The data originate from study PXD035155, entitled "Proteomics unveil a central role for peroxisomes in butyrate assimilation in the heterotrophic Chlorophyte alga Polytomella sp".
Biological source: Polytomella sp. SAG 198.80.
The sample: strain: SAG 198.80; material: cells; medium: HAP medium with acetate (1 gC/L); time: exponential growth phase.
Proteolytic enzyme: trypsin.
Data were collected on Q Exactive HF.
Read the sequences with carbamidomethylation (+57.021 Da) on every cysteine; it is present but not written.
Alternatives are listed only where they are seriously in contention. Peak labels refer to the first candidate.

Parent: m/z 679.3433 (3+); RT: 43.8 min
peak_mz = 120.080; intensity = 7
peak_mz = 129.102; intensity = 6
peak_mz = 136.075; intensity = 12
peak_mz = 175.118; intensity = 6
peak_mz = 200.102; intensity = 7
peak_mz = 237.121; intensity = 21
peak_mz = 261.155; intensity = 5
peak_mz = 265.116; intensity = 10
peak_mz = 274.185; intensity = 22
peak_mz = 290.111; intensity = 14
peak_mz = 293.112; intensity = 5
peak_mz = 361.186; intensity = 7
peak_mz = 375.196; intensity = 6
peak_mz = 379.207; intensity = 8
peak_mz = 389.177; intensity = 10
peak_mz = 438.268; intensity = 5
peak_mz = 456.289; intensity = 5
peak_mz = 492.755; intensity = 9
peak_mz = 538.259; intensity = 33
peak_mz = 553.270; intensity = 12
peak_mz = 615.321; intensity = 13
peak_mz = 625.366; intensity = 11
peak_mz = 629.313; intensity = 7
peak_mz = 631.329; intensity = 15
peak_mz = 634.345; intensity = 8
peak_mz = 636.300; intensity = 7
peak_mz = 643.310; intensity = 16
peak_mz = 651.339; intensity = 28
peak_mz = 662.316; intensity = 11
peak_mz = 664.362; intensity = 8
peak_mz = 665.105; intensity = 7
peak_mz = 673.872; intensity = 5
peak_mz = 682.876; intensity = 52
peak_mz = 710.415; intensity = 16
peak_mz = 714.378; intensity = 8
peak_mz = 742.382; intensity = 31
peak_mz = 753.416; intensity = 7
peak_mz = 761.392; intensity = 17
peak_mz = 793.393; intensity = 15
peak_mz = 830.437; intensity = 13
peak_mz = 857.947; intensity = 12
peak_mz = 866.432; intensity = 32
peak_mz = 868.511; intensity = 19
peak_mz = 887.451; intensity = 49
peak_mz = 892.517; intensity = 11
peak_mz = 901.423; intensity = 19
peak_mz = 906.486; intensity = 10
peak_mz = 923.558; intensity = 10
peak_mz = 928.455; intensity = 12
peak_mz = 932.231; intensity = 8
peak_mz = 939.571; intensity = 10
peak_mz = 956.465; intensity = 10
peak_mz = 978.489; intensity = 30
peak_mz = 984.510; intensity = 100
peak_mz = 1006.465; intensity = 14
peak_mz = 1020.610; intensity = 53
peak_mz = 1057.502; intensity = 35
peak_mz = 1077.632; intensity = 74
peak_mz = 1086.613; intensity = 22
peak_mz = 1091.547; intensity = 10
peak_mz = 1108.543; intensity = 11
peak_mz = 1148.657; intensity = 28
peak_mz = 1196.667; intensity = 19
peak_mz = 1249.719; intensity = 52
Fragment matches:
261.155,y2
375.196,y3
538.259,y4
651.339,y5
866.432,y7
1108.543,y9
265.116,b2
643.310,b5
742.382,b6
928.455,b7
1057.502,b8
629.313,b10++
129.102,y1-H2O
1091.547,y9-NH3
237.121,a2
615.321,a5
379.207,internal-LQH
136.075,Y immonium
First choice: TYLQHVWELSQLYNNK (confident)
PTMs: none
Calculated monoisotopic mass: 2035.0163 Da
Bond coverage: 11 of 15
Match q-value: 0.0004
Protein: Uncharacterized protein (PPAR00522_LOCUS21450, A0A7S0VSX0)
Observed mass: 2035.008 Da
Order not shown by the fragments: T1-Y2, L3-H5, N15-K16